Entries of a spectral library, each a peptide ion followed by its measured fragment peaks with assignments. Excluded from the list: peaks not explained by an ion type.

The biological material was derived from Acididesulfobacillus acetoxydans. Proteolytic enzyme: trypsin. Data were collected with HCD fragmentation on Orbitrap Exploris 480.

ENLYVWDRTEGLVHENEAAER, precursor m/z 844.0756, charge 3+
(102.056 | 6) = a1+
(110.072 | 31) = imm. H
(136.077 | 13) = imm. Y
(175.120 | 21) = y1+
(226.084 | 17) = b2-H2O+
(244.094 | 39) = b2+
(339.168 | 10) = b3-H2O+
(357.177 | 24) = b3+
(446.242 | 13) = y4+
(478.217 | 63) = y8++
(520.245 | 10) = b4+
(527.751 | 12) = y9++
(612.805 | 7) = y11++
(689.321 | 27) = y6+
(763.044 | 9) = y19+++
(763.375 | 16) = y19+++ 13C
(805.893 | 21) = y14++
(818.368 | 45) = y7+
(838.083 | 39) = prec-H2O+++
(838.406 | 100) = prec-NH3+++
(856.920 | 5) = b14++
(863.415 | 10) = y15++
(921.452 | 9) = b15++
(947.945 | 7) = y16-NH3++
(955.429 | 40) = y8+
(956.450 | 67) = y16++
(978.465 | 7) = b16++
(997.480 | 8) = y17-NH3++
(1005.990 | 38) = y17++
(1006.492 | 53) = y17++ 13C
(1054.512 | 11) = y9+
(1078.519 | 7) = b18++
(1078.995 | 6) = y18-NH3++
(1087.529 | 55) = y18++
(1144.068 | 26) = y19++
(1306.619 | 6) = b10+
(1476.720 | 8) = b12+
(1575.807 | 12) = b13+
(1576.805 | 16) = b13+ 13C
Confidence in the match: very strong, 99%

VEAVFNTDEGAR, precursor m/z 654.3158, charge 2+
(120.082 | 9) = imm. F
(175.120 | 17) = y1+
(201.124 | 30) = a2+
(229.119 | 54) = b2+
(300.157 | 54) = b3+
(432.223 | 13) = y4+
(648.296 | 14) = y6+
(762.341 | 42) = y7+
(909.411 | 100) = y8+
(1008.481 | 25) = y9+
(1079.517 | 49) = y10+
Confidence in the match: very strong, 99%